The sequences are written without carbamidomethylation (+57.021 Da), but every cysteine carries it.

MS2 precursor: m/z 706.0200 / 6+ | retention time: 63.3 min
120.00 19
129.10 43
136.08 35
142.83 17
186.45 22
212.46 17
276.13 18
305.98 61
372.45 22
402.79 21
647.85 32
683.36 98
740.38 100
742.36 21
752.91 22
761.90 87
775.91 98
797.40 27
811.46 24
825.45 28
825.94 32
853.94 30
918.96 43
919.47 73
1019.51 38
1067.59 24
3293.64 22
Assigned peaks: nothing assigned
Leading candidate: no reliable match
Neutral mass: 4230.076 Da

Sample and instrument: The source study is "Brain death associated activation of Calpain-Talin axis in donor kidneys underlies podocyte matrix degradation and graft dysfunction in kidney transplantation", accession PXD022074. The specimen is from Homo sapiens. Protein digestion was performed with trypsin. The data come from Q Exactive HF.